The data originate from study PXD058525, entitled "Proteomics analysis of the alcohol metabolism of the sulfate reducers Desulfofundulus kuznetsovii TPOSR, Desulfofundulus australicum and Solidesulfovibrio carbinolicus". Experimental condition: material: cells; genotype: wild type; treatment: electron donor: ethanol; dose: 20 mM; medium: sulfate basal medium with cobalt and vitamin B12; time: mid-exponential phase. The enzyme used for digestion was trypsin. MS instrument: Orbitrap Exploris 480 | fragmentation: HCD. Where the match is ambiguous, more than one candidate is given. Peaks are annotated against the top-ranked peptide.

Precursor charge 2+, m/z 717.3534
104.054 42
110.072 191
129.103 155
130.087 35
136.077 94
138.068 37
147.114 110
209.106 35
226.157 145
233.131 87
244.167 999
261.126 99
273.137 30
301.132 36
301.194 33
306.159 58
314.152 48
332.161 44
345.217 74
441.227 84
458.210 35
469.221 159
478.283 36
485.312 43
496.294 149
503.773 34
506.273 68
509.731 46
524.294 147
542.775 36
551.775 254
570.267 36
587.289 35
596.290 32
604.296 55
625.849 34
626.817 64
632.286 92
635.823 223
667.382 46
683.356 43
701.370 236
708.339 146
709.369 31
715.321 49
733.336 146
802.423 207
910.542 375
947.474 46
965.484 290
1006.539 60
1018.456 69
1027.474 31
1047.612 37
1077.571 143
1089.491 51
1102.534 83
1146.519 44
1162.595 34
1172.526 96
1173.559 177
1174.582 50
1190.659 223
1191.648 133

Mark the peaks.
- 147.114: y(1) +K
- 244.167: y(2) +P
- 345.217: y(3) +T
- 701.370: y(7)
- 802.423: y(8) +T
- 965.484: y(9) +Y
- 1102.534: y(10) +H
- 551.775: y(10)^2+
- 587.289: y(11)^2+ +A
- 635.823: y(12)^2+ +P
- 261.126: b(2) +YP
- 332.161: b(3) +A
- 469.221: b(4) +H
- 632.286: b(5) +Y
- 733.336: b(6) +T
- 1018.456: b(9) +PGM
- 509.731: b(9)^2+
- 1089.491: b(10) +A
- 129.103: y(1)-H2O
- 130.087: y(1)-NH3
- 226.157: y(2)-H2O
- 683.356: y(7)-H2O
- 947.474: y(9)-H2O
- 542.775: y(10)-H2O^2+
- 626.817: y(12)-H2O^2+
- 314.152: b(3)-H2O
- 715.321: b(6)-H2O
- 1172.526: b(11)-H2O
- 233.131: a(2)
- 441.227: a(4)
- 604.296: a(5)
- 708.339: p-H2O^2+
- 209.106: int(AH)
- 273.137: int(HY-CO)
- 301.132: int(HY)
- 306.159: int(PAH)
- 458.210: int(PGMAT)
- 104.054: imm M
- 110.072: imm H
- 136.077: imm Y

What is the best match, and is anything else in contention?
1) YPAHYTPGMATPK	0.99

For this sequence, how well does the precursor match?
Computed m/z 717.3477, giving +7.9 ppm error.

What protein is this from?
Flagellar assembly factor FliW (fliW, A0A4P6HIB4, Solidesulfovibrio carbinolicus), residues 138 to 150.